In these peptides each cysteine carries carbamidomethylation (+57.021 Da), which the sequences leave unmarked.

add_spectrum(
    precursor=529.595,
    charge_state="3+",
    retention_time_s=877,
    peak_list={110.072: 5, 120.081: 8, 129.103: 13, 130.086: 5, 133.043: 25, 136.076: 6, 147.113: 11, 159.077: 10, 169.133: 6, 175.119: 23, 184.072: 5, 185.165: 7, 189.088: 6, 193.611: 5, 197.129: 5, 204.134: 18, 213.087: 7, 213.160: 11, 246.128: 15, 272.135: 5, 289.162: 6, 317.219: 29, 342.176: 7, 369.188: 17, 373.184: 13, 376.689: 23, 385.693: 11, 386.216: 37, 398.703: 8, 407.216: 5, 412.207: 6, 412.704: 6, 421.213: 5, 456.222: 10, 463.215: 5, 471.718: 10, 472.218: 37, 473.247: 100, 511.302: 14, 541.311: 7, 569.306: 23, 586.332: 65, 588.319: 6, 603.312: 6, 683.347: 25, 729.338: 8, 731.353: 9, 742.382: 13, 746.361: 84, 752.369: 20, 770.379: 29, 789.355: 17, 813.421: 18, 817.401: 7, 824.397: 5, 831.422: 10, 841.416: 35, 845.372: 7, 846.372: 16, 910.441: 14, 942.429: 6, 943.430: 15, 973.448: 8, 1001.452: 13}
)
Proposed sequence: SERPVNSACISPNR
Assignment confidence: 0.99
Explained intensity: 68% | Backbone bonds with an ion: 10 of 13 | Order taken from the database: S1-R3, P4-V5
Explained peaks: y1 175.119, y2 289.162, y3 386.216, y3 2+ 193.611, y4 473.247, y5 586.332, y6 746.361, y7 817.401, b3 373.184, b5 569.306, b6 683.347, b6 2+ 342.176, b7 770.379, b7 2+ 385.693, b8 841.416, b8 2+ 421.213, b9 1001.452, y2-NH3 272.135, y3-NH3 369.188, y4-NH3 456.222, y6-NH3 729.338, b7-H2O 752.369, b7-H2O 2+ 376.689, b8-NH3 824.397, b8-H2O 2+ 412.207, b8-NH3 2+ 412.704, a2 189.088, a5 541.311, a7 742.382, a8 813.421, a9 973.448, int SA 159.077, int PV-CO 169.133, int PV 197.129, immonium C(cam) 133.043

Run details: The runs appear to be proteomic (1 µg total) injections of what may be sand samples, possibly extracted with acetic acid. They fall into two groups (e1 and e2) with three runs each. The proteins underwent trypsin digestion. These are HCD spectra.